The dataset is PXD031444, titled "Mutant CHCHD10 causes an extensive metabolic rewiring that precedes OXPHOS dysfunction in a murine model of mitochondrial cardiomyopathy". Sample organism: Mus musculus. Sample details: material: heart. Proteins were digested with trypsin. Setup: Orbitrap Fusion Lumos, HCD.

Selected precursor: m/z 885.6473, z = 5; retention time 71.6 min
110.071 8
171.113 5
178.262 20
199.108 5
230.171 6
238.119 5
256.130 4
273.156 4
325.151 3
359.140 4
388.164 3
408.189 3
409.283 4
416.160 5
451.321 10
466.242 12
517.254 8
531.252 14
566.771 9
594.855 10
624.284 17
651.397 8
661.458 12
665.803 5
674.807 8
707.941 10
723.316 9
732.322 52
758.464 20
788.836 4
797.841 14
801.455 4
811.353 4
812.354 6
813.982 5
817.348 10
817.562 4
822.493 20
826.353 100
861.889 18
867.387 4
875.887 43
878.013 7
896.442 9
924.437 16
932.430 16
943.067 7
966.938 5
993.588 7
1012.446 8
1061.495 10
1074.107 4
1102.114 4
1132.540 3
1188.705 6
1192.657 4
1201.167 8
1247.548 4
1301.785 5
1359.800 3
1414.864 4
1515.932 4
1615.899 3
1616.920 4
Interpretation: RPPDAGGC[+57.0215]LHADTDMGVLC[+57.0215]PTGC[+57.0215]TLQQTLLNQERPIK[+304.2071]
Posterior probability: 0.99
Could also be: none close
Mods: carbamidomethylation on C8, carbamidomethylation on C19, carbamidomethylation on C23 and a TMTpro tag on K37; Precursor mass error: +3.9 ppm; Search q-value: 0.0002; Protein: Fibrinogen beta chain (Fgb, Q8K0E8); Location: 78-114; Protein's organism: Mus musculus; Residues whose order the peaks leave open: R1-D4, A5-C8, P20-T21, G22-C23, L25-Q26, N31-E33, P35-I36
Ion assignments: 110.071 [immonium H]; 171.113 [internal-PT-CO]; 199.108 [internal-PT]; 238.119 [internal-PTG-H2O]; 256.130 [internal-PTG]; 359.140 [internal-C[+57.0215]PT]; 388.164 [internal-GGC[+57.0215]L]; 409.283 [y4++]; 416.160 [internal-C[+57.0215]PTG]; 451.321 [y1]; 466.242 [b4]; 531.252 [b10++]; 566.771 [b11++]; 594.855 [y7++]; 624.284 [b12++]; 651.397 [y8++]; 661.458 [y3]; 665.803 [b13-H2O++]; 674.807 [b13++]; 707.941 [y9++]; 723.316 [b14-H2O++]; 732.322 [b14++]; 758.464 [y10++]; 788.836 [b15-H2O++]; 797.841 [b15++]; 811.353 [b8]; 813.982 [y11-NH3++]; 817.348 [b16-H2O++]; 817.562 [y4]; 822.493 [y11++]; 826.353 [b16++]; 875.887 [b17++]; 878.013 [y12-NH3++]; 896.442 [a9]; 924.437 [b9]; 932.430 [b18++]; 943.067 [y13++]; 993.588 [y14++]; 1012.446 [b19++]; 1061.495 [b10]; 1102.114 [y16++]; 1132.540 [b11]; 1188.705 [y7]; 1192.657 [y18-NH3++]; 1201.167 [y18++]; 1301.785 [y8]; 1414.864 [y9]; 1515.932 [y10]